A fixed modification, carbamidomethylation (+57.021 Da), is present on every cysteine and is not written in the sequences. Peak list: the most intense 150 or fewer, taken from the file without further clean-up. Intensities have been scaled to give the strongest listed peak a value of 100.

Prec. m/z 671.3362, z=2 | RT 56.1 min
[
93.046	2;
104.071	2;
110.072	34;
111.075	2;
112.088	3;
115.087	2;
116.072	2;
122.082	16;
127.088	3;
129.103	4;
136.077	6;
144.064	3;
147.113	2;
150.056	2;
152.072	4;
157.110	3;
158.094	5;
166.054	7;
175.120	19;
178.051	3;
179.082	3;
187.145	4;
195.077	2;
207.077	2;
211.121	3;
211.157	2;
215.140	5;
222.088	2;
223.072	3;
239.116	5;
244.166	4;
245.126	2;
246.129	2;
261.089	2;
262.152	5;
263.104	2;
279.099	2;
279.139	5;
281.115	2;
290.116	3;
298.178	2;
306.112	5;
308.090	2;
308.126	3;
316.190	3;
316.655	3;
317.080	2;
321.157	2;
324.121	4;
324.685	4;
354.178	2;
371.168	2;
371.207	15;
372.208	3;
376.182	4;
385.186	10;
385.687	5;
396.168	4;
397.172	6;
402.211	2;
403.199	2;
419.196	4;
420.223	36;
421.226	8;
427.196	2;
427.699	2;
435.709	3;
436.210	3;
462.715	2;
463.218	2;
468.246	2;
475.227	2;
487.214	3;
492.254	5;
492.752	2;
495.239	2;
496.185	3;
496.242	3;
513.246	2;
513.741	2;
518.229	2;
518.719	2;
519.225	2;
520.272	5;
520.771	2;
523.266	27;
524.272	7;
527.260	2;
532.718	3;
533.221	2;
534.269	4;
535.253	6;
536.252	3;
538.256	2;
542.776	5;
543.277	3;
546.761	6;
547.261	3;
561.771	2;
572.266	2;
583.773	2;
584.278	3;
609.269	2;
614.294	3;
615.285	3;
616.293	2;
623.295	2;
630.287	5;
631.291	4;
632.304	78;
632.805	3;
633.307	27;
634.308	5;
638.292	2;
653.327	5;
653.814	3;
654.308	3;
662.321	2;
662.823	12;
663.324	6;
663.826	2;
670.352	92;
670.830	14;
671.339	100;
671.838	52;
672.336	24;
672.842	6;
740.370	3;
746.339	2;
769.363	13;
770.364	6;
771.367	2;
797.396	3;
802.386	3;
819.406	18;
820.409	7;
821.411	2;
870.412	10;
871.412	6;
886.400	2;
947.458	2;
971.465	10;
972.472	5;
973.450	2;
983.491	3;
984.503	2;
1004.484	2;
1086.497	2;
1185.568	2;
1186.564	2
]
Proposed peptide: RVDYVADAGGYR
Estimated probability: 0.99
Mods: none
Error: +7.8 ppm
Bond coverage: 9 of 11
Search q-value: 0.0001
Source protein: Cuticle protein, putative (IscW_ISCW016309, B7P5Q4)
Taxon: Ixodes scapularis
Observed mass: 1340.658 Da
Residues whose order the peaks leave open: V5-A6, A8-G9
Interpreted peaks:
y1 +R 175.12
y5 523.27
y6 +D 638.29
y9 +YVA 971.47
y10 +D 1086.50
y11 +V 1185.57
b3 +RVD 371.21
b4 +Y 534.27
b7 +VAD 819.41
b9 +AG 947.46
b10 +G 1004.48
b11^2+ +Y 584.28
y1-18 157.11
y1-17 158.09
y2-17 321.16
b3-17 354.18
b7-17 802.39
prec-17^2+ 662.82
prec^2+ 671.34
immonium R-17 112.09
immonium Y 136.08
b3 M+1 372.21
y5 M+1 524.27
prec-17^2+ M+1 663.32
prec-17^2+ M+2 663.83
prec^2+ M+1 671.84
prec^2+ M+2 672.34
prec^2+ M+3 672.84
b7 M+1 820.41
b7 M+2 821.41
y9 M+1 972.47
y11 M+1 1186.56

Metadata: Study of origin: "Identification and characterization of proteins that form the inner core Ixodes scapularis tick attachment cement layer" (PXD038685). The study's record names Ixodes scapularis and Oryctolagus cuniculus. The sample: extract: urea protein extract, trypsin digest. Cleavage enzyme: trypsin. Data were collected on Q Exactive HF.